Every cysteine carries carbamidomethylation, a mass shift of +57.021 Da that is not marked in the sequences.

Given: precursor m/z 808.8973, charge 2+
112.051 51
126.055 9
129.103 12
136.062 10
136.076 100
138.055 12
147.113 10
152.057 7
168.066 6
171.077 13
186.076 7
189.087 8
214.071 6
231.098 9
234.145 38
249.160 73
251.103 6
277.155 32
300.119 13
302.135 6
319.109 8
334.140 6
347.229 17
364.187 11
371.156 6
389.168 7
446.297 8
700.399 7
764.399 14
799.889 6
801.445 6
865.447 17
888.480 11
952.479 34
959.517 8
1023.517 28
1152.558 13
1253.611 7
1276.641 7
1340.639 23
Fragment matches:
y1-H2O+: 129.10
imm Y: 136.08
y1+: 147.11
internal-ST-H2O: 171.08
internal-ST: 189.09
internal-TE: 231.10
y2+: 234.15
a2+: 249.16
internal-YS: 251.10
b2+: 277.16
internal-TEA: 302.14
internal-GNM[Oxidation]: 319.11
y3+: 347.23
b3+: 364.19
internal-STEA: 389.17
y4+: 446.30
y7-CH4SO+: 700.40
y7+: 764.40
p-H2O++: 799.89
y8-CH4SO+: 801.45
y8+: 865.45
y9-CH4SO+: 888.48
y9+: 952.48
y10-CH4SO+: 959.52
y10+: 1023.52
y11+: 1152.56
y12+: 1253.61
y13-CH4SO+: 1276.64
y13+: 1340.64
Best candidate: IYSTEASTGNM[Oxidation]VISK 0.99
Modified residues: oxidation on M11; Molecular formula: C68H113N17O26S; Theoretical neutral mass: 1615.7763 Da; Mass error: +2.3 ppm; Matched intensity: 80%; From protein: Olfactomedin-4 (OLFM4, Q6UX06); Residues: 395-409; Precursor neutral mass: 1615.780 Da; Residues whose order the peaks leave open: I1-Y2, G9-M11

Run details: The sample analysed here came from Homo sapiens. The study characterizes chondroitin sulfate linkage and heavy-chain cross-linkage region glycopeptides of the inter-alpha-trypsin inhibitor complex (bikunin) from human plasma, urine and cerebrospinal fluid. Tryptic glycopeptides were enriched by strong anion exchange with stepwise NaCl elution, partially depolymerized with chondroitinase ABC, and analyzed by LC-MS/MS under varying HCD conditions, including sodium adduct analysis and beta elimination. Sample conditions: material: urine; extract: strong anion exchange eluate, 0.8 M NaCl, chondroitinase ABC; method: Q Exactive, HCD. Fragmentation method: HCD.